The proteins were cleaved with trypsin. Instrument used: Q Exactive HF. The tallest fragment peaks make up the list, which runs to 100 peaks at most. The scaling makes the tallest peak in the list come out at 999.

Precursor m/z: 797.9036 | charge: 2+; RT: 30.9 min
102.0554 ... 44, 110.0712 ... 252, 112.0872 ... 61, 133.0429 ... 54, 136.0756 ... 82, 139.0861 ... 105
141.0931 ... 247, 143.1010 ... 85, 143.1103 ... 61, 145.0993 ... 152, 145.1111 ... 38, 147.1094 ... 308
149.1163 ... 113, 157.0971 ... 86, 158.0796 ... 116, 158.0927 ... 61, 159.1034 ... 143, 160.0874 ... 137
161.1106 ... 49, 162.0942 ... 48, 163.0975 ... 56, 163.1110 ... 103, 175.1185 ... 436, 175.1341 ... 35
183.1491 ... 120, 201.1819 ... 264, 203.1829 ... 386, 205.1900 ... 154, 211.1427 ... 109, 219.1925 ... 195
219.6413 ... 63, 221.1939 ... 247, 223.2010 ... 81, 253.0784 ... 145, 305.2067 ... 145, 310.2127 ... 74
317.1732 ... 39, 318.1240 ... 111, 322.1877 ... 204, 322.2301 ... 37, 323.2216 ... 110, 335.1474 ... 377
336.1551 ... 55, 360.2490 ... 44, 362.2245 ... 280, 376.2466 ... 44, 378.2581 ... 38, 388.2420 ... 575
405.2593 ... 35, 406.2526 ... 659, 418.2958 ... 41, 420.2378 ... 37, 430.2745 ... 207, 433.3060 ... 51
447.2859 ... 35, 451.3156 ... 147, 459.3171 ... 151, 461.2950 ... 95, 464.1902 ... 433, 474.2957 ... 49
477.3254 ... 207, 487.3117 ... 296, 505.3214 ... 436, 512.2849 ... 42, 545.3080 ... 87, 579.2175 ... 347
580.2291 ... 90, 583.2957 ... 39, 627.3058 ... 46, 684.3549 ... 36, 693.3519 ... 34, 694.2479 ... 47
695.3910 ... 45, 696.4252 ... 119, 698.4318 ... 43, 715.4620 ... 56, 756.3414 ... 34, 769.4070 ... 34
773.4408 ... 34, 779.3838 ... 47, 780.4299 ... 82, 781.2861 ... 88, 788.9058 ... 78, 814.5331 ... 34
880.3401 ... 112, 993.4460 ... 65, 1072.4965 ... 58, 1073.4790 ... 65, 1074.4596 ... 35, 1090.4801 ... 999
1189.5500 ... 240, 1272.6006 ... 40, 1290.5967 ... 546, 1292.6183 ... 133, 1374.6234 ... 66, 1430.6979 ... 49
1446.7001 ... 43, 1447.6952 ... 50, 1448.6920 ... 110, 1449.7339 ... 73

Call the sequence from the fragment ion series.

At charge 2+, a precursor m/z of 797.9036 gives a neutral mass of 1593.793 Da.

y ladder, starting at 19.018 for water plus a proton, read from the C-terminus:
y1 175.1185: +156.1007 = R
y2 335.1474: +160.0289 = C(+57.02)
y3 464.1902: +129.0428 = E
y4 579.2175: +115.0273 = D
y5 694.2479: +115.0304 = D
y6 781.2861: +87.0382 = S
y7 880.3401: +99.0540 = V
y9 1090.4801: +210.1400 = a mass that would fit L/I + P
y10 1189.5500: +99.0699 = V
From the final y ion to the full peptide (MH+): 405.25 = T with the terminal +304.21

The b series goes from the N-terminus, and its starting value is a proton (1.007):
b1 406.2526: +405.2453 = T with the terminal +304.21
b2 505.3214: +99.0688 = V
b4 715.4620: +210.1406 = a mass that would fit L/I + P
b5 814.5331: +99.0711 = V

Putting the steps together: [+304.2054]-TV[210.1406]VSDDEC[+57.0215]R. This is not a full sequence.

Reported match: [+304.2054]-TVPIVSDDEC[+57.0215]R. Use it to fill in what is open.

Gap 210.1406 -> PI (210.137)
The peptide's calculated mass is 1593.798 Da.

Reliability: 0.99
Interpreted peaks: 102.0554 E immonium, 112.0872 R-NH3 immonium, 133.0429 C(cam) immonium, 158.0927 y1-NH3, 175.1185 y1, 310.2127 internal VPI, 318.1240 y2-NH3, 335.1474 y2, 378.2581 a1, 406.2526 b1, 464.1902 y3, 477.3254 a2, 487.3117 b2-H2O, 505.3214 b2, 579.2175 y4, 694.2479 y5, 715.4620 b4, 781.2861 y6, 788.9058 parent-H2O²⁺, 814.5331 b5, 880.3401 y7, 993.4460 y8, 1090.4801 y9, 1189.5500 y10